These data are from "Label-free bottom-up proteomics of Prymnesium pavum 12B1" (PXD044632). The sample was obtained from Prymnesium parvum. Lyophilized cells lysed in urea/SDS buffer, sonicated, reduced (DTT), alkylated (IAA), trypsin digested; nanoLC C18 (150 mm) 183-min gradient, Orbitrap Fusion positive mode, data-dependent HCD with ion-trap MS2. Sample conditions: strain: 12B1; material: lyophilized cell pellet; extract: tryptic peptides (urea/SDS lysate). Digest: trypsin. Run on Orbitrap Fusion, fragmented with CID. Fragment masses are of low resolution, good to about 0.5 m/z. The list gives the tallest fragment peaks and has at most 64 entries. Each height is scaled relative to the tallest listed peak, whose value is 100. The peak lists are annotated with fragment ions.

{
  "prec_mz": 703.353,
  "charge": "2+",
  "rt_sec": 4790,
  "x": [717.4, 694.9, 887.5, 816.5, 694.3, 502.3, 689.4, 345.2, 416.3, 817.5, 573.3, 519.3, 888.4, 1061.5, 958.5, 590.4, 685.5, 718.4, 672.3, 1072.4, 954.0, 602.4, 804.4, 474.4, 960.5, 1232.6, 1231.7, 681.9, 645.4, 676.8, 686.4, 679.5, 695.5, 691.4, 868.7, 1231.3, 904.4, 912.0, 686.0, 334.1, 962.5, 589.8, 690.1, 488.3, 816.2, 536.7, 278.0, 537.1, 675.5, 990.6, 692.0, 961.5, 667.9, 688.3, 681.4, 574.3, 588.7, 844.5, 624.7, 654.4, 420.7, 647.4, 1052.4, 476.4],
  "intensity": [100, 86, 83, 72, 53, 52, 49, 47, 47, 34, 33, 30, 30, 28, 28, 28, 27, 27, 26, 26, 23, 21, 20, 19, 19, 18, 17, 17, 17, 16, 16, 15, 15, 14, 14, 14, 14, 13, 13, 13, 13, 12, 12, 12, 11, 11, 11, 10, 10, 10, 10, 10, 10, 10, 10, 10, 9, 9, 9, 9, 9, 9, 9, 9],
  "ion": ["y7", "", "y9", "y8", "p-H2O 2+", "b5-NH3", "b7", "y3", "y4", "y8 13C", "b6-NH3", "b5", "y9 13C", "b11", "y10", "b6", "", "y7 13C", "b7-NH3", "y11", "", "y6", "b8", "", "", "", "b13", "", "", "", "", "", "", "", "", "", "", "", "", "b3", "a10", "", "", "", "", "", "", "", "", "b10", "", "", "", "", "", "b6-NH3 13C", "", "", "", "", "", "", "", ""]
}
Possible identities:
1) GLYNAAVDDAAGIR - 0.99
Modifications: none
Theoretical neutral mass: 1404.6997 Da
Cleavages seen: 9 of 13
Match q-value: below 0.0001
Protein match: EF-hand domain-containing protein (AB1Y20_014595, A0AB34IDR6)
Position in protein: 80-93
Protein's organism: Prymnesium parvum
Observed mass: 1404.691 Da